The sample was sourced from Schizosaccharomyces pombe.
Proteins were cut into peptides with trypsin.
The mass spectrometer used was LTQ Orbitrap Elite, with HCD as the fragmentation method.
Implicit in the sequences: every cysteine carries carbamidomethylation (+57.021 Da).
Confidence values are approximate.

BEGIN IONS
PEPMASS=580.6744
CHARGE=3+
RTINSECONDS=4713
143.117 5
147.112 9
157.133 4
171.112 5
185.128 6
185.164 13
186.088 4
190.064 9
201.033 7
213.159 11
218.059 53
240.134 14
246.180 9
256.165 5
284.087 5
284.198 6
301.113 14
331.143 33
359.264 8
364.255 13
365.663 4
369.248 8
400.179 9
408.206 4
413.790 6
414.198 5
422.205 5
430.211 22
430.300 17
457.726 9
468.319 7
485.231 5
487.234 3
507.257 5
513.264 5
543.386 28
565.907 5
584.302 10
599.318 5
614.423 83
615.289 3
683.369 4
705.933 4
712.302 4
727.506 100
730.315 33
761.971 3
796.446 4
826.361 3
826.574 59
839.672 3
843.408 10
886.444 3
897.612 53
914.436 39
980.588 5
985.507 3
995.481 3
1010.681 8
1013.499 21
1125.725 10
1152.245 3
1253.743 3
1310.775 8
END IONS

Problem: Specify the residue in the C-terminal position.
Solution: Lysine, symbol K.

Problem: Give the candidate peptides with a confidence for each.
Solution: GCIVGQDLAVLALAIVK
Certainty: secure

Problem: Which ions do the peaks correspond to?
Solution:
mz,ion
143.117,int. AV-CO
147.112,y1
157.133,int. LA-CO
171.112,int. AV
185.128,int. LA
185.164,int. IV-CO
186.088,int. GQ
190.064,a2
213.159,int. IV
218.059,b2
246.180,y2
256.165,int. ALA
284.198,int. LAV
301.113,int. GQD
331.143,b3
359.264,y3
364.255,y7^2
369.248,int. LALA
400.179,int. VGQD
413.790,y8^2
414.198,int. GQDL
430.211,b4
430.300,y4
487.234,b5
543.386,y5
614.423,y6
615.289,b6
712.302,b7-H2O
727.506,y7
730.315,b7
761.971,y15^2
826.574,y8
843.408,b8
886.444,a9
897.612,y9
914.436,b9
985.507,a10
995.481,b10-H2O
1010.681,y10
1013.499,b10
1125.725,y11

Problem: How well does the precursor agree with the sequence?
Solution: Referenced to the computed m/z of 580.6745, the error is -0.1 ppm.